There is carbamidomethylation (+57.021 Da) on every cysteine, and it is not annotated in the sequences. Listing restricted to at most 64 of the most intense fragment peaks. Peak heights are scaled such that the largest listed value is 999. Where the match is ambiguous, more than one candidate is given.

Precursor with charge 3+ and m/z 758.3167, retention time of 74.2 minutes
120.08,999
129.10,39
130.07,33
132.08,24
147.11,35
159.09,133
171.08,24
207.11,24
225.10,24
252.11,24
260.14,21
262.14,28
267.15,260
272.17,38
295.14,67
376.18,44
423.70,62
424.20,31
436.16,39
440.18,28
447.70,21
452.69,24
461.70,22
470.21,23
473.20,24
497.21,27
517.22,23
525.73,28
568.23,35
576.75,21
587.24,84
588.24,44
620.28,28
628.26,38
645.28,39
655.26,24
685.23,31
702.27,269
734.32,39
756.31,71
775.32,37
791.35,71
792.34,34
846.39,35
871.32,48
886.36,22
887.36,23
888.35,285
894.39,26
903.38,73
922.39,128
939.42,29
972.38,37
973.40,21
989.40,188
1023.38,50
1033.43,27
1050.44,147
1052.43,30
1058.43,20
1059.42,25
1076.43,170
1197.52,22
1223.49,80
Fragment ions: y1 +K at 147.11, y2 +D at 262.14, y3 +N at 376.18, y4 +D[Dehydrated] at 473.20, y5 +N at 587.24, y6 +D at 702.27, y7 +W at 888.35, y8 +T at 989.40, y9 +S at 1076.43, y10 +F at 1223.49, b2 +FF at 295.14, b5 +TSH at 620.28, b6 +N at 734.32, b7 +G at 791.35, b8 +M at 922.39, b8++ at 461.70, b9 +Q at 1050.44, b9++ at 525.73, b10 +F at 1197.52, y1-H2O at 129.10, y6-NH3 at 685.23, y7-NH3 at 871.32, y7-NH3++ at 436.16, y8-NH3 at 972.38, y9-H2O at 1058.43, b8-H2O++ at 452.69, b9-NH3++ at 517.22, a2 at 267.15, a8 at 894.39, internal SH at 225.10, internal HN at 252.11, imm. F at 120.08, imm. W at 159.09, y9-H2O M+1 at 1059.42
Call: FFTSHNGMQFSTWDND[Dehydrated]NDK
Assignment confidence: 85%
Mods: dehydration on D16
Elemental formula: C100H133N27O33S
Precursor mass error: +0.1 ppm
Share of listed intensity explained: 78%
Protein: Fibrinogen gamma chain (FGG, P02679)
Measured neutral mass: 2271.928 Da

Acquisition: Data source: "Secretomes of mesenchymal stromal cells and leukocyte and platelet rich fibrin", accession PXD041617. organism=Homo sapiens. Conditions of this sample: material: L-PRF conditioned medium; extract: conditioned medium, 3 kDa ultrafiltration. Protein cleavage by trypsin. Tandem mass spectra were obtained on LTQ Orbitrap Elite by means of HCD fragmentation.